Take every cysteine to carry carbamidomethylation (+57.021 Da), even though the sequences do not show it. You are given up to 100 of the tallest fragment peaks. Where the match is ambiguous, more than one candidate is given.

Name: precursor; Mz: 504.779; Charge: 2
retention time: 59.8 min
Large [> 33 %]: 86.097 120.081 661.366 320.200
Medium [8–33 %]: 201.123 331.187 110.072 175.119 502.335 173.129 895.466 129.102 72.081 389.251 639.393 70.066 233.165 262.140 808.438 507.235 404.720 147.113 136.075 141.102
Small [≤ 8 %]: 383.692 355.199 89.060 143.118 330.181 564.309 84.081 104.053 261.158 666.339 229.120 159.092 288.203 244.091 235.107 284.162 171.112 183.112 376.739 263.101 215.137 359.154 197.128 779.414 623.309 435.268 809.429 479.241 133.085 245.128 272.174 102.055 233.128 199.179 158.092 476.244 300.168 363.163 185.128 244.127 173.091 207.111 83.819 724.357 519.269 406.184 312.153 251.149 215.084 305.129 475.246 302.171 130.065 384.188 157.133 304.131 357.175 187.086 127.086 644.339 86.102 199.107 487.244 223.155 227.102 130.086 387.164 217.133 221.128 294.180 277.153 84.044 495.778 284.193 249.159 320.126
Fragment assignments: 175.119 = y1; 288.203 = y2; 435.268 = y3; 564.309 = y4; 661.366 = y5; 331.187 = y5(2+); 808.438 = y6; 404.720 = y6(2+); 895.466 = y7; 201.123 = b2; 158.092 = y1-NH3; 644.339 = y5-NH3; 183.112 = b2-H2O; 330.181 = b3-H2O; 173.129 = a2; 320.200 = a3; 495.778 = parent-H2O(2+); 199.107 = int PE-CO; 207.111 = int SF-CO; 217.133 = int FP-CO; 227.102 = int PE; 233.165 = int FL-CO; 235.107 = int SF; 245.128 = int FP; 261.158 = int FL; 70.066 = immonium P; 84.044 = immonium E-H2O; 86.097 = immonium L/I; 102.055 = immonium E; 120.081 = immonium F
Top hit: ISFPEFLR, 99%
Modifications: none; Monoisotopic mass: 1007.5440 Da; Explained intensity: 57%; From protein: Neither inactivation nor afterpotential protein C (PSYICH_LOCUS14027, A0A9P0D6B5); Location: 964-971; Species: Psylliodes chrysocephalus; Neutral mass: 1007.543 Da

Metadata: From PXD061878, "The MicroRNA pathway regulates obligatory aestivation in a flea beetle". Sample species: Psylliodes chrysocephalus. Sample details: material: whole body, adult females (pool of 4). The proteins were cleaved with trypsin. Acquisition details: instrument Q Exactive, fragmentation HCD.